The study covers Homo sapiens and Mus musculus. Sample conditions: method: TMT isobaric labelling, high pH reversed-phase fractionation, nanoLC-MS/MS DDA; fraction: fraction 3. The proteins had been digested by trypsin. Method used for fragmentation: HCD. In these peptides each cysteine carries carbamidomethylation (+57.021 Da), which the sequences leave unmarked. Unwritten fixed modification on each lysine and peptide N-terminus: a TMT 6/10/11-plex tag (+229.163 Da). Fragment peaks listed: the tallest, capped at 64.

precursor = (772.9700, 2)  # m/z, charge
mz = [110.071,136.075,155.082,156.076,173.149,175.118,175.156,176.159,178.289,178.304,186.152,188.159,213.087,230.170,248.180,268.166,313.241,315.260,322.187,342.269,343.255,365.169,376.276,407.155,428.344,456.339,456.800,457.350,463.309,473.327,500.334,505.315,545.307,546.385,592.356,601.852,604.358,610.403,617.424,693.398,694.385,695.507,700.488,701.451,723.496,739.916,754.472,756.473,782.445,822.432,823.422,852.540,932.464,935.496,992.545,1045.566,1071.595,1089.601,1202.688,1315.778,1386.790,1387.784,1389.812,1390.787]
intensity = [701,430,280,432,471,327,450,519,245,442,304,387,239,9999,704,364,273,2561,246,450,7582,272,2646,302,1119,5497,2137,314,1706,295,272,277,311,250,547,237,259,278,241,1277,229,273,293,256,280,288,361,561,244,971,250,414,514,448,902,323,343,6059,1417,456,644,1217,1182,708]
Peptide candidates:
#1 LLPGLETESK (0.99)
Molecular formula: C64[13C]8H123N13[15N]2O21
Calculated monoisotopic mass: 1543.9227 Da
Mass error: +1.8 ppm
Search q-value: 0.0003
Species: Mus musculus
Neutral mass: 1543.925 Da
Stretches of unproven order: G4-L5
Assigned peaks:
| m/z | ion |
|---|---|
| 155.08 | PG internal |
| 230.17 | cleaved tag |
| 268.17 | LPG internal |
| 315.26 | a1 |
| 343.26 | b1 |
| 376.28 | y1 |
| 428.34 | a2 |
| 456.34 | b2 |
| 463.31 | y2 |
| 545.31 | y8²⁺ |
| 592.36 | y3 |
| 601.85 | y9²⁺ |
| 693.40 | y4 |
| 695.51 | a5 |
| 723.50 | b5 |
| 852.54 | b6 |
| 992.55 | y7 |
| 1071.60 | y8-H2O |
| 1089.60 | y8 |
| 1202.69 | y9 |